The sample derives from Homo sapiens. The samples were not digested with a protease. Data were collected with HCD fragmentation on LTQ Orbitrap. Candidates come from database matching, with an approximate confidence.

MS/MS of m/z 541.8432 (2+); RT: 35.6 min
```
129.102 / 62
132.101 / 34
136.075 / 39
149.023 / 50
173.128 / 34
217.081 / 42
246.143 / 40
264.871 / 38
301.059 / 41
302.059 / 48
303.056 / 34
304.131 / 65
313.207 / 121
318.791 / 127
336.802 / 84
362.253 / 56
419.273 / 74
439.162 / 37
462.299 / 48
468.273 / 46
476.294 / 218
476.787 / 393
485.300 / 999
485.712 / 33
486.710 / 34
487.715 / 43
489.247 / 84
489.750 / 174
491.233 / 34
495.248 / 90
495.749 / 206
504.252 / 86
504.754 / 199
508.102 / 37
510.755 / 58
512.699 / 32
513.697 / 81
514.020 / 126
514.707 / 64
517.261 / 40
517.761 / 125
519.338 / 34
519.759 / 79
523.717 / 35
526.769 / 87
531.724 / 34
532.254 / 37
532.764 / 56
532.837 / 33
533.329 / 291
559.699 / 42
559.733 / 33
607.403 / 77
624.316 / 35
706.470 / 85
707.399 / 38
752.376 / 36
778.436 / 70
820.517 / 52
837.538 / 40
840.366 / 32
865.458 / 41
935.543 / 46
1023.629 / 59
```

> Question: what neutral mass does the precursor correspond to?
Multiplying (m/z − 1.00728) by 2 gives a neutral mass of 1081.672 Da.

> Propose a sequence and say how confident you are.
RRVVLVNNI
Certainty: very likely

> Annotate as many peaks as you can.
132.101 → y1
246.143 → y2
313.207 → b2
362.253 → b6²⁺
419.273 → b7²⁺
476.294 → b8²⁺
532.837 → prec-H2O²⁺
533.329 → prec-NH3²⁺
607.403 → b5-NH3
706.470 → b6-NH3
820.517 → b7-NH3
837.538 → b7

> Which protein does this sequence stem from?
SNARE-associated protein Snapin (SNAPIN, O95295), residues 90 to 98.

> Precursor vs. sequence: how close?
Against the calculated m/z of 541.8433, the error is -0.2 ppm.